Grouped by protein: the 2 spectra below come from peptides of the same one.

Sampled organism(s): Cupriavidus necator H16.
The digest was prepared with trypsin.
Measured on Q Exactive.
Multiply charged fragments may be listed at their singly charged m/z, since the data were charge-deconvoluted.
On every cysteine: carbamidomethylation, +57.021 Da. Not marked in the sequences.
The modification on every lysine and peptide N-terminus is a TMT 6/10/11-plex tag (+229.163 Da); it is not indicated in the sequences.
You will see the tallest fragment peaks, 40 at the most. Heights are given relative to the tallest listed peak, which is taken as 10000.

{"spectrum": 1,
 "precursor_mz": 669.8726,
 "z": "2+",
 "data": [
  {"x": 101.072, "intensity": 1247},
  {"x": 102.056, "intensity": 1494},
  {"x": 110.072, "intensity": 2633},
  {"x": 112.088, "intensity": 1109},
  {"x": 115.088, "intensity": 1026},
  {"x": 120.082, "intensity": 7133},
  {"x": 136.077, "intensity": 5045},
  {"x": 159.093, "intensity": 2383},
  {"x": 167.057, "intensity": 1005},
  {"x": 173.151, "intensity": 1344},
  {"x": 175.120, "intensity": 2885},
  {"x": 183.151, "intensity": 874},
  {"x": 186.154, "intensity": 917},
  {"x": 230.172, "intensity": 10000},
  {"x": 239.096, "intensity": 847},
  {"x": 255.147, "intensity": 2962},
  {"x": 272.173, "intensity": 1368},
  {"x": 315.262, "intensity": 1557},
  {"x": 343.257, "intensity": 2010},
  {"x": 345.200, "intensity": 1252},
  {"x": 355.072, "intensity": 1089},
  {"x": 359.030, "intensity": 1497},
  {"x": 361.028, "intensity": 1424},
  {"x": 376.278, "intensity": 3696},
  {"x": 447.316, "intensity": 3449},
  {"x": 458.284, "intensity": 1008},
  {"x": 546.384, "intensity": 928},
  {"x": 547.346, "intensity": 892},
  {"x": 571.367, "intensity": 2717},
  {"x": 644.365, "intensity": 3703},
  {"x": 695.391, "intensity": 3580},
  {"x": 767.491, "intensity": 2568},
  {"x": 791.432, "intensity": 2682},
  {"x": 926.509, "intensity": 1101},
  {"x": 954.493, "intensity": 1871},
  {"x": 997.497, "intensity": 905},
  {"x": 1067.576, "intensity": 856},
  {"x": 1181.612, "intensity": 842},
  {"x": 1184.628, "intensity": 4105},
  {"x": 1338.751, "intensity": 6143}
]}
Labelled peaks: tag ion (230.172) | imm. F (120.082) | precursor (1338.751) | imm. Y (136.077) | b3 (644.365) | y5 (695.391) | y2-NH3 (255.147) | y1 (175.120) | b4 (791.432) | imm. W (159.093) | b1 (343.257) | b5 (954.493) | a1 (315.262) | y2 (272.173) | imm. R-NH3 (112.088) | a5 (926.509) | b6 (1067.576)
Best candidate: LWDFYLPR
Certainty: firm

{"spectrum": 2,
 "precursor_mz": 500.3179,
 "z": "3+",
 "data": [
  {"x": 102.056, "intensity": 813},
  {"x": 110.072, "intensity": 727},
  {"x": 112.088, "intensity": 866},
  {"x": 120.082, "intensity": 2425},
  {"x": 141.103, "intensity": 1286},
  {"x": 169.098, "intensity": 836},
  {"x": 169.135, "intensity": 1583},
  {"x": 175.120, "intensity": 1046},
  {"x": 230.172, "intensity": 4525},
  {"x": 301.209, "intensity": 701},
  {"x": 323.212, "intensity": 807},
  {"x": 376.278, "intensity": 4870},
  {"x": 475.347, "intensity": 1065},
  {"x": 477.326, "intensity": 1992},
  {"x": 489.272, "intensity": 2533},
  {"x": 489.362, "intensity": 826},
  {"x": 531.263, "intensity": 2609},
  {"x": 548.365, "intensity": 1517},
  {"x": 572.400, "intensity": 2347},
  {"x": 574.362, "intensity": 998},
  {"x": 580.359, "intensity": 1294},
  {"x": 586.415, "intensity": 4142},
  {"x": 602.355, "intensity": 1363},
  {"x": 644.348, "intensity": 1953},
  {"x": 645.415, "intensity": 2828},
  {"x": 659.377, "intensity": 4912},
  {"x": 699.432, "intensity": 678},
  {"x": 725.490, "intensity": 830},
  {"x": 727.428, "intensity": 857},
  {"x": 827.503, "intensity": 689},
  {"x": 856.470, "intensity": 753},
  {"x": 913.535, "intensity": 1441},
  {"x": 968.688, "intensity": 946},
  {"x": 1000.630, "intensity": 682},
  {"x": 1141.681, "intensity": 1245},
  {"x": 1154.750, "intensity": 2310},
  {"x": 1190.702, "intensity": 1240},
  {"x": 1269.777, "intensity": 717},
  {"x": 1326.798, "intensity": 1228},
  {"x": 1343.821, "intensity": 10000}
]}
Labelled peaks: y1 (376.278) | tag ion (230.172) | y3 (586.415) | b3 (531.263) | y8 (1154.750) | b4 (644.348) | b6 (913.535) | y6 (968.688) | imm. R-NH3 (112.088) | y4-NH3 (725.490) | y2 (489.362) | imm. E (102.056)
Best candidate: DGEILRPLK
Certainty: firm

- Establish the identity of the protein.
  Homoserine kinase (thrB, Q0K848).

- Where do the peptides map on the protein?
  DGEILRPLK (90-98), LWDFYLPR (291-298).

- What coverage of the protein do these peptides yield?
  17 of 331 residues covered (5%).